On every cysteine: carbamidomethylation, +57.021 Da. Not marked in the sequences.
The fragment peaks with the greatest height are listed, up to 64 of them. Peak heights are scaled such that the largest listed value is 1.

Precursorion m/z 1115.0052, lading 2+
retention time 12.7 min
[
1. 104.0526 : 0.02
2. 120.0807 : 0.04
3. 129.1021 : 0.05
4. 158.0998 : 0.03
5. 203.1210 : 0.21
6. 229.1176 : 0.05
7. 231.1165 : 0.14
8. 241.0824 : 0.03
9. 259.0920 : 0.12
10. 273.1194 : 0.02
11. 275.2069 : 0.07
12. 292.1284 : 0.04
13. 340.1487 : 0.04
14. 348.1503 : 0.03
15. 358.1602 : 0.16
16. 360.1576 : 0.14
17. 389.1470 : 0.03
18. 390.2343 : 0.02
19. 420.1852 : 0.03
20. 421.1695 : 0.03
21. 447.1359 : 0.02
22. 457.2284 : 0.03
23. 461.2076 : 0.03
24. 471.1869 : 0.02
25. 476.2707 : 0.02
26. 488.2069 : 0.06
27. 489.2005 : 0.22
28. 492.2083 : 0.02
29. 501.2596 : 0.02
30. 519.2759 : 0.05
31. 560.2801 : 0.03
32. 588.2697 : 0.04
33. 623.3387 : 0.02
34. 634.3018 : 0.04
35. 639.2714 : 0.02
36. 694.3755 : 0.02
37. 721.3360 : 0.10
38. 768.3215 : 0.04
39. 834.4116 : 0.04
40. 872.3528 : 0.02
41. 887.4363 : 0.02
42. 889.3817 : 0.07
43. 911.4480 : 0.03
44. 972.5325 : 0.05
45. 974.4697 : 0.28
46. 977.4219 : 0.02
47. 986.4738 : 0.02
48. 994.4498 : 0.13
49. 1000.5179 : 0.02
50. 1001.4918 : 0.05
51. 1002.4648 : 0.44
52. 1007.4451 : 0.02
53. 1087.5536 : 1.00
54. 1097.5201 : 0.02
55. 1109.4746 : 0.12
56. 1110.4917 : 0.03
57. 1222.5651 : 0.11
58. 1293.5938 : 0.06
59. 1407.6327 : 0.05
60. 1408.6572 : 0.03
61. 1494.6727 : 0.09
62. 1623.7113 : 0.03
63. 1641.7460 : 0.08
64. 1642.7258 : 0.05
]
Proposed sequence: MVEEVFSNAIDCLSDEDKK, 99%
Modifications: only the fixed ones; Calculated mass: 2227.9977 Da; Share of listed intensity explained: 45%; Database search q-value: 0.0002; Order not fixed by the main ion series: M1-V2
Peak identities:
mz,ion
104.05,Imm-M
120.08,Imm-F
129.10,y1-H2O
203.12,a2
231.12,b2
273.12,internal-SNA
275.21,y2
340.15,internal-VEE-H2O
358.16,internal-VEE
360.16,b3
389.15,internal-IDC
390.23,y3
420.19,internal-FSNA
447.14,internal-SDED
457.23,internal-VEEV
461.21,a4
471.19,b4-H2O
489.20,b4
501.26,y4-H2O
519.28,y4
588.27,b5
634.30,y5
721.34,y6
834.41,y7
977.42,y8-NH3
994.45,y8
1007.45,b9
1109.47,y9
1222.57,y10
1293.59,y11
1407.63,y12
1494.67,y13
1623.71,y14-H2O
1641.75,y14

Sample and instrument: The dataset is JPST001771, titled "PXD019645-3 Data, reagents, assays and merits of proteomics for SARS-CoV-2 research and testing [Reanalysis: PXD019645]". Sample conditions: material: cells. The proteins underwent trypsin digestion. Instrument for these spectra: Orbitrap Fusion Lumos.